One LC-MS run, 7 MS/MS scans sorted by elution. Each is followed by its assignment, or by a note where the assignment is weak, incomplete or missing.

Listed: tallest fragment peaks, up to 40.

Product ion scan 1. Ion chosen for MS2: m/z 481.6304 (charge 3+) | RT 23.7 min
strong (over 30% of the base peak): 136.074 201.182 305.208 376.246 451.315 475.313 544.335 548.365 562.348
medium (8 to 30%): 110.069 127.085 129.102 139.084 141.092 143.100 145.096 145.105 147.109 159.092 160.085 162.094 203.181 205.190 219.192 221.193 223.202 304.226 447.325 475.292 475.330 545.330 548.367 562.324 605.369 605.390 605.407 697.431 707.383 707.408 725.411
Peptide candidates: unassigned
Precursor neutral mass: 1441.869 Da

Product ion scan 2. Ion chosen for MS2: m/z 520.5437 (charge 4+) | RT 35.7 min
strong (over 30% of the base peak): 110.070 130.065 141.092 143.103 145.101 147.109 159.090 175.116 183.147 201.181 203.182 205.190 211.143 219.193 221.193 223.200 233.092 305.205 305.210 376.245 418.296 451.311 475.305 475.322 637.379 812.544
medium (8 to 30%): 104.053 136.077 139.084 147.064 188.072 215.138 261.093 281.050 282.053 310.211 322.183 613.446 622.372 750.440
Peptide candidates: unassigned
Precursor neutral mass: 2078.146 Da

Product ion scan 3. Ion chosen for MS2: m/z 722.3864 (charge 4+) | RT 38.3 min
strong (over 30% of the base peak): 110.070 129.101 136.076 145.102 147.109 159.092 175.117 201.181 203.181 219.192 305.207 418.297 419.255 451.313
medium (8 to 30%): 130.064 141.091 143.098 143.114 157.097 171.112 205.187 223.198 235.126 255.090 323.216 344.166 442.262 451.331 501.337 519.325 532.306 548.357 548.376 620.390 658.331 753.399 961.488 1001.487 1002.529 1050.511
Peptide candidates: unassigned
Precursor neutral mass: 2885.516 Da

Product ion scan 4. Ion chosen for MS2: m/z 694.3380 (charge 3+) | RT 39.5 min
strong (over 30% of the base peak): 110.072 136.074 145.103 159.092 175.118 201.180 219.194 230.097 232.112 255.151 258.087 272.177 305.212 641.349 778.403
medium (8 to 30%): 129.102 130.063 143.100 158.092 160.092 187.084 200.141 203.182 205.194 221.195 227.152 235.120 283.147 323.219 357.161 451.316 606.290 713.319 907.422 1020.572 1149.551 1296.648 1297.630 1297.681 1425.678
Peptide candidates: not identified
Precursor neutral mass: 2079.992 Da

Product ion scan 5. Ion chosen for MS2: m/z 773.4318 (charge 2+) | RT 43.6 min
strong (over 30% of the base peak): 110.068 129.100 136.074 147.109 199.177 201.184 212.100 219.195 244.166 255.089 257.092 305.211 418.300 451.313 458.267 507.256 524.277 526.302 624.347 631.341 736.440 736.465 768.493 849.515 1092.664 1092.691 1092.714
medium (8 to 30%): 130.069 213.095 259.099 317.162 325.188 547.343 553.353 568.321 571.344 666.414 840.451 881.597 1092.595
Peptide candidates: none found
Precursor neutral mass: 1544.849 Da

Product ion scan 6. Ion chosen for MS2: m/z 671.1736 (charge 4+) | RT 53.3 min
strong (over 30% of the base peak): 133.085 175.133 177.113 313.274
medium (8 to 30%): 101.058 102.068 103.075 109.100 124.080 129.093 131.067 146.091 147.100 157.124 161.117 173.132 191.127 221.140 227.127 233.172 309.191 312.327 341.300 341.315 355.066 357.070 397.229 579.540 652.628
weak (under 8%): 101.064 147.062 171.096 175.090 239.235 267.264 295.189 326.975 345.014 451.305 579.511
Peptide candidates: no peptide assigned
Precursor neutral mass: 2680.665 Da

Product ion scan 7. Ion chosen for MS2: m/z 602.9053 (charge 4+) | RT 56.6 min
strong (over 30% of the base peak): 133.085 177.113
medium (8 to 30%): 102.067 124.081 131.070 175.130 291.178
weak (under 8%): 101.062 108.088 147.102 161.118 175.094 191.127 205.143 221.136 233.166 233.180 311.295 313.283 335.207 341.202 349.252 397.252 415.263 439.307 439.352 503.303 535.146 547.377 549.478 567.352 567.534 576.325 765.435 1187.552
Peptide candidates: no confident match
Precursor neutral mass: 2407.592 Da

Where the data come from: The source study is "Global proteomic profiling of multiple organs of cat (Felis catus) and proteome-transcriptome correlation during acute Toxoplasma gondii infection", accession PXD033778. The sample was taken from Felis catus. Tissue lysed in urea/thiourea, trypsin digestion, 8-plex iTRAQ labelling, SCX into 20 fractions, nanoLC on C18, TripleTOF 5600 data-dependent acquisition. Proteolysis was carried out with trypsin. For these measurements the instrument was TripleTOF 5600.